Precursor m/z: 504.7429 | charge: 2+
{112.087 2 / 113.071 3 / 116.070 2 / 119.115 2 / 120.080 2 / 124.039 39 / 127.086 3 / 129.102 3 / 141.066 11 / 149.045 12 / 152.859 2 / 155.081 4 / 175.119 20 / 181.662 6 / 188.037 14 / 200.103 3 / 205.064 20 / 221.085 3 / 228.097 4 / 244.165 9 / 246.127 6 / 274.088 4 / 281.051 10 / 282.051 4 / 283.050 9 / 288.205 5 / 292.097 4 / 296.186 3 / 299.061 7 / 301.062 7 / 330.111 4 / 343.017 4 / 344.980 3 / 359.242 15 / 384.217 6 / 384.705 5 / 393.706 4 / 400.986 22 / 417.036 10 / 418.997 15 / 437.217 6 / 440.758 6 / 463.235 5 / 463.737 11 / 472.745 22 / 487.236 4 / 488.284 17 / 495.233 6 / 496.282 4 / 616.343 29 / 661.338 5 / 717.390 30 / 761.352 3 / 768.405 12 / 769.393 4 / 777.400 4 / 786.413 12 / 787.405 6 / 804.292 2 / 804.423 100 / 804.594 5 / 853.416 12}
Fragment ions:
175.119	y1
288.205	y2
359.242	y3
488.284	y4
616.343	y5
717.390	y6
804.423	y7
205.064	b2
292.097	b3
786.413	y7-18
393.706	y7-18(2+)
141.066	b2-64
228.097	b3-64
274.088	b3-18
472.745	precursor-64(2+)
112.087	imm(R-17)
Interpretation: GM[Oxidation]STQEAIR
Probability: 99%
Not ruled out: -
Modifications: oxidation on M2
Chemical formula: C39H69N13O16S
Calculated mass: 1007.4706 Da
Precursor error: +0.6 ppm
Bond coverage: 7 of 8
Protein match: Trehalose monomycolate exporter MmpL3 (mmpL3, P9WJV5)
Position in protein: 656-664

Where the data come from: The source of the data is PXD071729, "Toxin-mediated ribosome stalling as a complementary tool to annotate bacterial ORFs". Sample origin: Mycobacterium tuberculosis H37Rv. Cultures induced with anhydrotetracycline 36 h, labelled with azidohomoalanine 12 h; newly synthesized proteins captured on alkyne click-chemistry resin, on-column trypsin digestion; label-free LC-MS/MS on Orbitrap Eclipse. The protease used was trypsin. Tandem mass spectra were obtained on Orbitrap Eclipse.